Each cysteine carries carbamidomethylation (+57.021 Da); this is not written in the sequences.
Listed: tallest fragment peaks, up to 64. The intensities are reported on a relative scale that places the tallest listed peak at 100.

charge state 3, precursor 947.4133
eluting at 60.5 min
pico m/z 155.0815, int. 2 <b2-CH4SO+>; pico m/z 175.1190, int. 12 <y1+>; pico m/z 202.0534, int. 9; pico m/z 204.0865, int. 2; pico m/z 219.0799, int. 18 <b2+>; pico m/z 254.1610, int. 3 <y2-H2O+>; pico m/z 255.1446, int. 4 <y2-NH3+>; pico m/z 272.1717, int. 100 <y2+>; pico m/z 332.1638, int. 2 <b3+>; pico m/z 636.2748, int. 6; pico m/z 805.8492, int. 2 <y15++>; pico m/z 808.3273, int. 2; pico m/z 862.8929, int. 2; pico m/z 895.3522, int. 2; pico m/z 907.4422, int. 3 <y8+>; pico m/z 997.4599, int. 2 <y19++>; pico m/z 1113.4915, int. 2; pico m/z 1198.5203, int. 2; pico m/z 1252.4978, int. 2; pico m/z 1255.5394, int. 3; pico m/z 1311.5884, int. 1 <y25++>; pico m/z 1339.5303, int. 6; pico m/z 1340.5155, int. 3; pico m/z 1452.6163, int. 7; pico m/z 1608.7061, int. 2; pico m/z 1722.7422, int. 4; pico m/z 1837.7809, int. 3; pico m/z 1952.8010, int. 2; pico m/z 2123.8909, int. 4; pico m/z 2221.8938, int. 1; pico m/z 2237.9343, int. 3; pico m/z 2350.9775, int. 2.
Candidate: AM(ox)INGNDDNGVISGNWSGDYSGGRDPR (90%)
Formula: C115H174N38O45S
Theoretical neutral mass: 2839.2216 Da
Error: -1.2 ppm
Bonds covered: 7 of 26
Source protein: protein-glutamine gamma-glutamyltransferase (TGM3, F6YMM5)
Species: Equus caballus
Measured neutral mass: 2839.218 Da
Order taken from the database: A1-M2, N4-D8, N9-I12, S13-D19, Y20-D25

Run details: The sample was taken from Equus caballus. Proteolysis: trypsin. Ions fragmented via HCD.